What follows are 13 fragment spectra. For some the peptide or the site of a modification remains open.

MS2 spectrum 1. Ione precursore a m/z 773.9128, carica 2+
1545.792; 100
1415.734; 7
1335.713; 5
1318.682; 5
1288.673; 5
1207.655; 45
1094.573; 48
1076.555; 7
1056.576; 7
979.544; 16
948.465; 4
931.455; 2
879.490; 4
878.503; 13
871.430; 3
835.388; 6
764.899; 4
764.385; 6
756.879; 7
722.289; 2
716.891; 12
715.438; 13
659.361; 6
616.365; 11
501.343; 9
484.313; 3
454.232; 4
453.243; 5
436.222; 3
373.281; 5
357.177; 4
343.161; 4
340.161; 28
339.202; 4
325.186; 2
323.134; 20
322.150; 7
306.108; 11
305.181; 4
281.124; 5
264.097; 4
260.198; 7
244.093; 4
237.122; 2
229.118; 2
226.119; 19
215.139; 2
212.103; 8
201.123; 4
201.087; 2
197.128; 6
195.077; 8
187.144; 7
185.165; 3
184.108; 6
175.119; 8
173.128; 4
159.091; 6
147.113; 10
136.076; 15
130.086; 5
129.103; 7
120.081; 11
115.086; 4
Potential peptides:
#1 QPNLTLFM(ox)PINSR (very likely, 90%)
Labelled peaks:
120.081 immonium F
175.119 y1
226.119 b2
322.150 b3-H2O
323.134 b3-NH3
325.186 internal PNL
340.161 b3
436.222 b4-NH3
453.243 b4
764.899 precursor-H2O++
1076.555 y9-H2O
1094.573 y9
1207.655 y10

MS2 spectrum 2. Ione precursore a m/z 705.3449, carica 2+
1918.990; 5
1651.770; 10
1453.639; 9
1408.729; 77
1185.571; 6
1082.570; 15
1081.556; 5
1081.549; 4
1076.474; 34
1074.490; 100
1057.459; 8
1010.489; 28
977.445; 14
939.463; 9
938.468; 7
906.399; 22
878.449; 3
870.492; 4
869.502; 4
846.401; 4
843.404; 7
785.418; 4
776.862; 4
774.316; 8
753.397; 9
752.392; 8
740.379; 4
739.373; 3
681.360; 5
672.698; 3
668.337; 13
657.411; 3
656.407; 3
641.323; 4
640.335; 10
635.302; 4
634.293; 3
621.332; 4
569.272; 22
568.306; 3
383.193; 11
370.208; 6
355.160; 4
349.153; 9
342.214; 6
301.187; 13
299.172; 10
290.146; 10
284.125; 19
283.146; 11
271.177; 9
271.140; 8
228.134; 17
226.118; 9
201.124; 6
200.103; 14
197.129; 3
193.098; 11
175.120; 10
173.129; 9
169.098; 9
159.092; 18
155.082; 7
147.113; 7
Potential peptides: unidentified

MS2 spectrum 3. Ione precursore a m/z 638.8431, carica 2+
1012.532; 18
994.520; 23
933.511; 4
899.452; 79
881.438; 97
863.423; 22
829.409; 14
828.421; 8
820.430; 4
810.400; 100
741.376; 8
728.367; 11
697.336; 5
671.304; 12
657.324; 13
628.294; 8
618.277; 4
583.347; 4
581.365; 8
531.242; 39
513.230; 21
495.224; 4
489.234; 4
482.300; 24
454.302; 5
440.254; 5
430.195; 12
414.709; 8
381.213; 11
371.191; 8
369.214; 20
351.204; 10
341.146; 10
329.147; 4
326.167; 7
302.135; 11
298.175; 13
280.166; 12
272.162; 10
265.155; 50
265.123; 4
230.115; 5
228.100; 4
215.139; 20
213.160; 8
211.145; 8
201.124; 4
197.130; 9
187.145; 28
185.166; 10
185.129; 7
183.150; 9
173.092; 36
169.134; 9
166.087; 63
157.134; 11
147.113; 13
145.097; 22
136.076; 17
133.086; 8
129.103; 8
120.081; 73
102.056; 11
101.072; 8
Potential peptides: no reliable match

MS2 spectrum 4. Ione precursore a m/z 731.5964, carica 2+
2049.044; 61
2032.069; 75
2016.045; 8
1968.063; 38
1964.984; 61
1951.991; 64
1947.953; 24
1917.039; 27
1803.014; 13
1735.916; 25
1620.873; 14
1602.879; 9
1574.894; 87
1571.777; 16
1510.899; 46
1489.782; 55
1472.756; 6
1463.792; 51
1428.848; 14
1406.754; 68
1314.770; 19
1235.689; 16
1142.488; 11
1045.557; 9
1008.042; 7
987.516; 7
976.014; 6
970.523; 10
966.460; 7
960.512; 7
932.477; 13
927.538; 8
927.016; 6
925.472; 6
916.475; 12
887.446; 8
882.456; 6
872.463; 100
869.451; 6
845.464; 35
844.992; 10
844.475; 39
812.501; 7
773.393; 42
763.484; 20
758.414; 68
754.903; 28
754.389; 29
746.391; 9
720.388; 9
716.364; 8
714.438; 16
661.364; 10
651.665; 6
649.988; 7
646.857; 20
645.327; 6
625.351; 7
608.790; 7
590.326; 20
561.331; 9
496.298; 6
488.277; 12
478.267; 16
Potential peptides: none found

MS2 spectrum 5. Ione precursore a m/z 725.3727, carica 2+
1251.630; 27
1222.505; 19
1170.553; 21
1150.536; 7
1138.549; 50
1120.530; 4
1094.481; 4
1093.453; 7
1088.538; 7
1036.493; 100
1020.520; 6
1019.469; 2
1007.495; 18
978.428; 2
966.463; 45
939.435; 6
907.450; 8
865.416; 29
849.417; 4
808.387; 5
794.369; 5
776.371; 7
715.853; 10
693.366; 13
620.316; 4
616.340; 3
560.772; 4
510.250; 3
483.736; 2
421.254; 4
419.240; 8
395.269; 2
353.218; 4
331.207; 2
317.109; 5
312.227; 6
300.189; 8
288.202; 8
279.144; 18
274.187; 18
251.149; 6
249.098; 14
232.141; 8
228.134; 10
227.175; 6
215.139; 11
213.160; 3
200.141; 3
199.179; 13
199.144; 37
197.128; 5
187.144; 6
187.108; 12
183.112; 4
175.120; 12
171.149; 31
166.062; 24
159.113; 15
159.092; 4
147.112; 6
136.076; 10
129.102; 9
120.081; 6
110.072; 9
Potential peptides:
#1 SDNILLSM(ox)EGNIK (toss-up, 50%)
#2 other (toss-up, 50%)
Labelled peaks:
129.102 y1-H2O
147.112 y1
317.109 b3
693.366 precursor-CH4SO++
794.369 y7
907.450 y8
1019.469 b9

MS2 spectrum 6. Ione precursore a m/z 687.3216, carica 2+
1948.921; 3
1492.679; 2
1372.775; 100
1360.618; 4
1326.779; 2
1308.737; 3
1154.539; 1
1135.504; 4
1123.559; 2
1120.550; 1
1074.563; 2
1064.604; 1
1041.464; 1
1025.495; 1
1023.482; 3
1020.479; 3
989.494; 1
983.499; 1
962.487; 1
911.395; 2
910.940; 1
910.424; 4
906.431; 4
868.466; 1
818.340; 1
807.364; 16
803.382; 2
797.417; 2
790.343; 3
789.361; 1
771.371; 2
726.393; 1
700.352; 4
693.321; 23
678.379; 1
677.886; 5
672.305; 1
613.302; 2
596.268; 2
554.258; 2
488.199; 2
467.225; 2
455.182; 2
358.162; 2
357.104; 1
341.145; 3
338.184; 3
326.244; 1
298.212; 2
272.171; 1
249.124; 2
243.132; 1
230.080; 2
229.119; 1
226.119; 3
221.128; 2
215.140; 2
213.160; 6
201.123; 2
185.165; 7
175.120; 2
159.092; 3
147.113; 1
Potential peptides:
#1 FAKGYNPYEER (toss-up, 50%)
#2 other (toss-up, 50%)
Labelled peaks:
175.120 y1
596.268 y4
693.321 y5
789.361 y6-H2O
790.343 y6-NH3
807.364 y6

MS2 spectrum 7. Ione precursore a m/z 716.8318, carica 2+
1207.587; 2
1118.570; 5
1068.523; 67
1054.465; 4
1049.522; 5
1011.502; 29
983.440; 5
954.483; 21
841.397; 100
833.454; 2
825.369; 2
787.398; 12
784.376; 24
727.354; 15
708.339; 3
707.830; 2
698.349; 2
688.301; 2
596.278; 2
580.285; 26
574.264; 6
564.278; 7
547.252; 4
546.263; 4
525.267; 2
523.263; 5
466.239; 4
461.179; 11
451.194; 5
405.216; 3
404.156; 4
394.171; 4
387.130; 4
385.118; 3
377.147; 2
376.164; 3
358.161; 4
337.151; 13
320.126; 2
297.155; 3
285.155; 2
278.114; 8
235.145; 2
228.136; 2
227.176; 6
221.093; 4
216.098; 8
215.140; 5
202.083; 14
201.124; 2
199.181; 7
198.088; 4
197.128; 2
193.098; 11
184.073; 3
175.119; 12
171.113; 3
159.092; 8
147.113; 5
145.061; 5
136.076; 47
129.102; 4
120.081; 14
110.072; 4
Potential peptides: unknown

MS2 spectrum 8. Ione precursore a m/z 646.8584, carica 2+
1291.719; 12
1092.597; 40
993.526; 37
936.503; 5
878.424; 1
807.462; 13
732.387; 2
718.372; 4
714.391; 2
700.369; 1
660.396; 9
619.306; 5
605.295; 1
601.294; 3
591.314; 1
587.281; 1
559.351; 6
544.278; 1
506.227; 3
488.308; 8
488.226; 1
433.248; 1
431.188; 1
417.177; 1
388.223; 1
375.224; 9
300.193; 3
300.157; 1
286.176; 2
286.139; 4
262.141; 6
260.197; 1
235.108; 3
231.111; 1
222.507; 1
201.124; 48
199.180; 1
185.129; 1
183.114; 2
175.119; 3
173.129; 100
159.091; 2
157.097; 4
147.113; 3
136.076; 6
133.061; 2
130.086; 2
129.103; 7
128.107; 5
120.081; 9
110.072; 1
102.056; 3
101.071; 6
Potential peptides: no peptide assigned

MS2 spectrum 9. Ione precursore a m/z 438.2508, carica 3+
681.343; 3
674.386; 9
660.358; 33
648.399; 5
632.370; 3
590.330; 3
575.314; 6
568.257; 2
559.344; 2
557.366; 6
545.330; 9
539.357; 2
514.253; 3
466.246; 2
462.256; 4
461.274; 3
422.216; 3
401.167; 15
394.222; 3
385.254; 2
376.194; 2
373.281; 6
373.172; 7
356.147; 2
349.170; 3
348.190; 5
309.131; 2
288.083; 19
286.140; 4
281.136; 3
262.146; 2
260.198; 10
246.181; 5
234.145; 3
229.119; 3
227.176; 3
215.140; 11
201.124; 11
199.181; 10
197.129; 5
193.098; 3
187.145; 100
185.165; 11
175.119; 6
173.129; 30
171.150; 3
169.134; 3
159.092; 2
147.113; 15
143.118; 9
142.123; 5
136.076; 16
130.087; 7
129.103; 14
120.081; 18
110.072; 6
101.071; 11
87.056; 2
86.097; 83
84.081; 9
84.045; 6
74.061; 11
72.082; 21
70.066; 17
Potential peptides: not identified

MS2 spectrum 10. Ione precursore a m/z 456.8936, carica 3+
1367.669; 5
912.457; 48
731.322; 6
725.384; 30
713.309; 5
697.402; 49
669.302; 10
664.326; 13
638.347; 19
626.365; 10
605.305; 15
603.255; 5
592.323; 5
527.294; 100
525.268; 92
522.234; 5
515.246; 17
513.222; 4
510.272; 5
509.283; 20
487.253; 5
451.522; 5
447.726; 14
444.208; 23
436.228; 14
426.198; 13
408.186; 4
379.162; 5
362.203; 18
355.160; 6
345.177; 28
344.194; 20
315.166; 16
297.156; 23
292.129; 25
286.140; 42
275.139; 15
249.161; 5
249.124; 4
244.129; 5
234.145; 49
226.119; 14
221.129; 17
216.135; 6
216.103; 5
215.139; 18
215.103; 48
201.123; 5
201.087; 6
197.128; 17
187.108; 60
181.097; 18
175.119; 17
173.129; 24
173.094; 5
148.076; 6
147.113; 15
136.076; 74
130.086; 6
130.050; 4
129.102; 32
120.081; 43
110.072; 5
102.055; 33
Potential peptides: unidentified

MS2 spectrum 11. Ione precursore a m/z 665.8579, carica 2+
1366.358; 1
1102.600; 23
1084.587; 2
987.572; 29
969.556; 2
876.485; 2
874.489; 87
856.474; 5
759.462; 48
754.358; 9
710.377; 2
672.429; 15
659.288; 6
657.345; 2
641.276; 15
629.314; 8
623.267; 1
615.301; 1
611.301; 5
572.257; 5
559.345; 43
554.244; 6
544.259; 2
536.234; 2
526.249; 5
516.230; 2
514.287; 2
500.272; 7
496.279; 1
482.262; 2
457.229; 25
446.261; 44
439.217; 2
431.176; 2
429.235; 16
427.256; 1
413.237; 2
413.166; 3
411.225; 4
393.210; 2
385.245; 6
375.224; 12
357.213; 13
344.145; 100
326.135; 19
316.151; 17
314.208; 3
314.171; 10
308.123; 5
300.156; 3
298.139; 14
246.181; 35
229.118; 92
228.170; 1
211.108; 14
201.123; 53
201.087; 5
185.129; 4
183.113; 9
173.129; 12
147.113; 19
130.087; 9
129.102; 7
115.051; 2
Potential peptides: no reliable match

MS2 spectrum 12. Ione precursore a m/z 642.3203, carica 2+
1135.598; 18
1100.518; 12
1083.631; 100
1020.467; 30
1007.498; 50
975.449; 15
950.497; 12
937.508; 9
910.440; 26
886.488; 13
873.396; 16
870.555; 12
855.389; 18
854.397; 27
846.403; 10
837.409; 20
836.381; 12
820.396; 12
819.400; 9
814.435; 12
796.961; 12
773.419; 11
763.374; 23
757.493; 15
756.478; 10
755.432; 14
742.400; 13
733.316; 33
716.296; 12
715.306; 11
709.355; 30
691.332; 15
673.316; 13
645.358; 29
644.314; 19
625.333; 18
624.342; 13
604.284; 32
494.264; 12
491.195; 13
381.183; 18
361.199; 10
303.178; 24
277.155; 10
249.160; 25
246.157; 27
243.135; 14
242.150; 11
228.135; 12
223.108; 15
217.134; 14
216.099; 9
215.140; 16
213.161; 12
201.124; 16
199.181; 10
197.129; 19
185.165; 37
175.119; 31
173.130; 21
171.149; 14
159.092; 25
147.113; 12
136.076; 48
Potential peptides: no confident match

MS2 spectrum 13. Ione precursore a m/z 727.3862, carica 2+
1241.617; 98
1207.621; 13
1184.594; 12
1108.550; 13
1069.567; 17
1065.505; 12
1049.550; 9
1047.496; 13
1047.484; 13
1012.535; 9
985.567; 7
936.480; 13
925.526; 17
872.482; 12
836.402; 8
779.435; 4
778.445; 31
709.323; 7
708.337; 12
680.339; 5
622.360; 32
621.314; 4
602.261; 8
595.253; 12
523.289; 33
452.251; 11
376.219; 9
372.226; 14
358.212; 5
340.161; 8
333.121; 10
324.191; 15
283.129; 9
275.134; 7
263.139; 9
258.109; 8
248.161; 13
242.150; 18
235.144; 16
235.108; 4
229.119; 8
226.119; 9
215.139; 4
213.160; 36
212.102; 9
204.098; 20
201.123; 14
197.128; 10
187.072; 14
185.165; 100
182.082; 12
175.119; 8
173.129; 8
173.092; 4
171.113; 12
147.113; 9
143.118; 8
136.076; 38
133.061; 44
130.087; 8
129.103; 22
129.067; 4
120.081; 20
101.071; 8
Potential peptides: unknown

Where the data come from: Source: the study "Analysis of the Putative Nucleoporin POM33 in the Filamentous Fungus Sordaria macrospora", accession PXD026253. The sample comes from Sordaria macrospora. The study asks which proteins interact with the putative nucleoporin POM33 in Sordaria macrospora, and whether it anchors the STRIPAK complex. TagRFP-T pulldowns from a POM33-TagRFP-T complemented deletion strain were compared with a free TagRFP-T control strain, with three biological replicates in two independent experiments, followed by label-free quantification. The proteins were cleaved with trypsin. Data acquired on Q Exactive HF. Note that fragments of known charge are reported as if singly charged.